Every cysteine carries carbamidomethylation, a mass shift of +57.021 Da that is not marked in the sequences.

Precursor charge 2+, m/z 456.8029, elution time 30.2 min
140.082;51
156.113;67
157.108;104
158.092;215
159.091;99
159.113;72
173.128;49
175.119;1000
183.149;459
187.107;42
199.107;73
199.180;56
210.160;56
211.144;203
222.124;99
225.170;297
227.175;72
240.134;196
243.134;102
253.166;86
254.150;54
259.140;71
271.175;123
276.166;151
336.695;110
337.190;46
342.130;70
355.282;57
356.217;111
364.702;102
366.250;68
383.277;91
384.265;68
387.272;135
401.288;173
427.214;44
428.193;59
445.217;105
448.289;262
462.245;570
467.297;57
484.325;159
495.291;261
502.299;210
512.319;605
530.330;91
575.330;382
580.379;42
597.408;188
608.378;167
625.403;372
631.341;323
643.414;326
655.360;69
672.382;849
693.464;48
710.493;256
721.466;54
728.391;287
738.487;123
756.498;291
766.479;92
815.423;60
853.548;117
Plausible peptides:
- RIIELLR (confidence 0.65)
- RLLEILR (confidence 0.30)
Neutral mass: 911.591 Da
Marked peaks (top candidate):
140.082;51 "?"
156.113;67 "?"
157.108;104 "y1-18"
158.092;215 "y1-17"
159.091;99 "?"
159.113;72 "?"
173.128;49 "?"
175.119;1000 "y1"
183.149;459 "?"
187.107;42 "?"
199.107;73 "?"
199.180;56 "?"
210.160;56 "?"
211.144;203 "?"
222.124;99 "?"
225.170;297 "?"
227.175;72 "?"
240.134;196 "?"
243.134;102 "?"
253.166;86 "b2-17"
254.150;54 "?"
259.140;71 "?"
271.175;123 "y2-17"
276.166;151 "?"
336.695;110 "?"
337.190;46 "?"
342.130;70 "?"
355.282;57 "a3"
356.217;111 "int IIE"
364.702;102 "?"
366.250;68 "b3-17"
383.277;91 "b3"
384.265;68 "y3-17"
387.272;135 "?"
401.288;173 "y3"
427.214;44 "?"
428.193;59 "?"
445.217;105 "?"
448.289;262 "precursor-17(2+)"
462.245;570 "?"
467.297;57 "?"
484.325;159 "a4"
495.291;261 "b4-17"
502.299;210 "?"
512.319;605 "b4"
530.330;91 "y4"
575.330;382 "?"
580.379;42 "?"
597.408;188 "a5"
608.378;167 "b5-17"
625.403;372 "b5"
631.341;323 "?"
643.414;326 "y5"
655.360;69 "?"
672.382;849 "?"
693.464;48 "?"
710.493;256 "a6"
721.466;54 "b6-17"
728.391;287 "?"
738.487;123 "b6"
756.498;291 "y6"
766.479;92 "?"
815.423;60 "?"
853.548;117 "?"

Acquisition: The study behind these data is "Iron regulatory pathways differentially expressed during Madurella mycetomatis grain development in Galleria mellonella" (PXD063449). Sample species: Madurella mycetomatis. Enzyme used for proteolysis: trypsin. Instrument: Q Exactive; fragmentation: HCD.